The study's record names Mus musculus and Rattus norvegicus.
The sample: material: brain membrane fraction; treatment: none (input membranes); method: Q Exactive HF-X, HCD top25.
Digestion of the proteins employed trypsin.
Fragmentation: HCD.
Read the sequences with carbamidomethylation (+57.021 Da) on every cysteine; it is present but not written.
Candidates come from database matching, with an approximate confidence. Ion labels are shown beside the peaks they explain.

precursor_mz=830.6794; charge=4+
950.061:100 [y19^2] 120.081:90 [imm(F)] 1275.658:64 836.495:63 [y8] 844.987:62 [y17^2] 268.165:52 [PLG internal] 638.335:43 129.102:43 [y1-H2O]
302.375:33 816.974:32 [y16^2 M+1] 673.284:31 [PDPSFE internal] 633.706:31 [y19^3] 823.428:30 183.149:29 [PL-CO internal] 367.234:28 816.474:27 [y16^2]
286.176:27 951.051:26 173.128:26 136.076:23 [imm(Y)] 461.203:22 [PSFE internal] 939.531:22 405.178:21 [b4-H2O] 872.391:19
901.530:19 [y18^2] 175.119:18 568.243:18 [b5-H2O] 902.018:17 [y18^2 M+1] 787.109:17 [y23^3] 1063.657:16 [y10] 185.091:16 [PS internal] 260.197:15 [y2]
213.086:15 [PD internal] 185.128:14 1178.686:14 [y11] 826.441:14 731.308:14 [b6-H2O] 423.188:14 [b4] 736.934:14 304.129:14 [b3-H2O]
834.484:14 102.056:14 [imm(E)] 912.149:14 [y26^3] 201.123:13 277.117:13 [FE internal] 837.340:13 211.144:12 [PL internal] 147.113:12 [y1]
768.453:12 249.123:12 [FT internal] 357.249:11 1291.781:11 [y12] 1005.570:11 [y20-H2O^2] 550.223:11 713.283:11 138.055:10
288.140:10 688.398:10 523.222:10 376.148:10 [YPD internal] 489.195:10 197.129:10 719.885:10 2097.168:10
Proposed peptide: SSFTYYPDPSFEPLGPSGVLDVKPGSHVVLK
Estimated confidence: probable
Theoretical neutral mass: 3318.6812 Da
Error: +2.2 ppm
Explained intensity: 63%
Backbone bonds with an ion: 13 of 30
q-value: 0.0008